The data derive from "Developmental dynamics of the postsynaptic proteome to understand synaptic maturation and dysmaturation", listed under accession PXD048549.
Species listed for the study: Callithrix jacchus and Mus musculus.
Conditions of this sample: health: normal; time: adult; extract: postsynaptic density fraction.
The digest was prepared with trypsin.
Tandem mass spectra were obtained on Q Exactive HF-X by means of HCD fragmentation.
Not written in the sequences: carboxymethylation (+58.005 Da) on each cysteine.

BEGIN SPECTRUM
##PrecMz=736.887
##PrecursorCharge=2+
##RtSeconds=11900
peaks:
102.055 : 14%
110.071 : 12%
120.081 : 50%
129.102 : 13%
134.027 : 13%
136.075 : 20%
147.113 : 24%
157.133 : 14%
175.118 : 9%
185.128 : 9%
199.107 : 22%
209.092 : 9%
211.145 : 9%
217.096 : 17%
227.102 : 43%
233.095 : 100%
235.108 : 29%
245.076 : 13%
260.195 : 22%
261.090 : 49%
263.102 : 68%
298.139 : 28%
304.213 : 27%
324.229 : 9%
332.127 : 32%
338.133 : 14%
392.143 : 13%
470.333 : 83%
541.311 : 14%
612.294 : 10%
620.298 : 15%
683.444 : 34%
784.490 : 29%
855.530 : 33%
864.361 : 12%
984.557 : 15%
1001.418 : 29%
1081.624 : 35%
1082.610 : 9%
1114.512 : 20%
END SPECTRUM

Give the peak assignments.
y4	470.333
b2	263.102
F immonium	120.081
int EP	227.102
y11	1081.624
y7	683.444
y9	855.530
a2	235.108
y8	784.490
int PEA	298.139
y1	147.113
int EP-28	199.107
y2	260.195
y11^2	541.311
E immonium	102.055
int DE	245.076
b3	392.143
y1-18	129.102
int PI	211.145
int PIL	324.229
int EP-18	209.092

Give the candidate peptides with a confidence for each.
FDEPEATGGVPILK (0.99)

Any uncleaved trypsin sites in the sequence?
The peptide contains none.

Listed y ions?
y1, y2, y4, y7, y8, y9 and y11.

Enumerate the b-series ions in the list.
b2 and b3.

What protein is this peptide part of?
Neural cell adhesion molecule 1 (Ncam1, P13595, Mus musculus), residues 520 to 533 (not unique: other genes encoding it, 1).